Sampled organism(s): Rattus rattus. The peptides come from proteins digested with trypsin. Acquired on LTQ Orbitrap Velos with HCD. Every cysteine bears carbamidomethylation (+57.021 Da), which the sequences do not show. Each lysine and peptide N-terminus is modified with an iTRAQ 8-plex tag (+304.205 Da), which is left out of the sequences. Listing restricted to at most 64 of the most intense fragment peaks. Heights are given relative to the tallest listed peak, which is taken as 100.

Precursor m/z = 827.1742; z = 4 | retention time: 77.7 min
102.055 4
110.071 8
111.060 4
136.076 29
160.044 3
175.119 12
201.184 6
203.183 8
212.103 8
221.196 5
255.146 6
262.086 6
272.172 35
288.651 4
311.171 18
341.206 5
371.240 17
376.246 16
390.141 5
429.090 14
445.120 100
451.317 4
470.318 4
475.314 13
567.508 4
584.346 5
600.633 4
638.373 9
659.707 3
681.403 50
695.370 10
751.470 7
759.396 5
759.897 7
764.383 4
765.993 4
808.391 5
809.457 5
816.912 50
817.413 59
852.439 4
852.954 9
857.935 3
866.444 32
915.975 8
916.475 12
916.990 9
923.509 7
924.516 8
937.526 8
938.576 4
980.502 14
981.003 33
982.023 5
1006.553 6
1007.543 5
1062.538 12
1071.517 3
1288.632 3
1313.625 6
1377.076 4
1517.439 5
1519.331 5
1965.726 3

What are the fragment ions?
175.119 = y1+ | 272.172 = y2+ | 371.240 = y3+ | 584.346 = y5+ | 681.403 = y6+ | 341.206 = y6++ | 809.457 = y7+ | 923.509 = y8+ | 376.246 = b1+ | 475.314 = b2+ | 638.373 = b3+ | 751.470 = b4+ | 937.526 = b6+ | 695.370 = b10++ | 759.396 = b11++ | 816.912 = b12++ | 866.444 = b13++ | 915.975 = b14++ | 980.502 = b15++ | 255.146 = y2-NH3+ | 1006.553 = y9-CH4SO+ | 808.391 = b12-NH3++ | 857.935 = b13-NH3++ | 212.103 = internal PN | 262.086 = internal M[Oxidation]N | 311.171 = internal PNV | 390.141 = internal M[Oxidation]NQ | 102.055 = imm. E | 110.071 = imm. H | 136.076 = imm. Y | 759.897 = b11++ M+1 | 817.413 = b12++ M+1 | 916.475 = b14++ M+1 | 916.990 = b14++ M+2 | 1007.543 = y9-CH4SO+ M+1

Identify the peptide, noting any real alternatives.
AVYLGELSHDQDVVEYIM[Oxidation]NQPNVVPR, confident, 99%

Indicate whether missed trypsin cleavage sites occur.
None present.

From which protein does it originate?
UDP-glucose:glycoprotein glucosyltransferase 1 (Uggt1, Q9JLA3, Rattus norvegicus), residues 669 to 694 (shared; other genes: 1).